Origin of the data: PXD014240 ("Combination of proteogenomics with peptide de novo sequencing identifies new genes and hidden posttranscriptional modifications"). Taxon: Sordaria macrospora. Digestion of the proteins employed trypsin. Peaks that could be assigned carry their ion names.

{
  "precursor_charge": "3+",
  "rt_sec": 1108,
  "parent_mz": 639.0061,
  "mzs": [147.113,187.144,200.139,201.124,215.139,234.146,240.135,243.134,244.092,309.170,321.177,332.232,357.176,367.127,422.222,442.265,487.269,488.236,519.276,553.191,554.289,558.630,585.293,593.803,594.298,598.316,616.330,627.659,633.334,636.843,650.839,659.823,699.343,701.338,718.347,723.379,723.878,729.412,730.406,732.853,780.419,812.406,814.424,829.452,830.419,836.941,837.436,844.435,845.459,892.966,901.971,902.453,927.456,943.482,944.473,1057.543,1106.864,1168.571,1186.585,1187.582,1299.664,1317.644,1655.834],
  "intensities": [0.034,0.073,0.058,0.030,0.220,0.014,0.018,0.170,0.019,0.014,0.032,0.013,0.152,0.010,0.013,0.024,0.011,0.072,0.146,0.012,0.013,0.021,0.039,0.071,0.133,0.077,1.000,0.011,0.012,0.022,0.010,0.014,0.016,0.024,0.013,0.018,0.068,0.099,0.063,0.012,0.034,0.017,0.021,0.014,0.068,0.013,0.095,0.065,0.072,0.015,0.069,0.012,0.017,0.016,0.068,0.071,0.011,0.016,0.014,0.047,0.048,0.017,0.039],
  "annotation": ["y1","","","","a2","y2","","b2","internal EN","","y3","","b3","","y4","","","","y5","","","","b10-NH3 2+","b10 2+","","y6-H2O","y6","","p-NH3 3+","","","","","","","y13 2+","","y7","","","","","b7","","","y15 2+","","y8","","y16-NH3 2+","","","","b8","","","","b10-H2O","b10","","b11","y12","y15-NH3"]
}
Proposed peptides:
* LENIKSEEKDIPPTSSK | very high
Modified residues: none; Mass error: +1.0 ppm; Backbone bonds with an ion: 14 of 16; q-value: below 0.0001; Source protein: Adenosine deaminase domain-containing protein (SMACR_07113, A0A8S8ZWW9); Position in protein: 105-121; Organism: Sordaria macrospora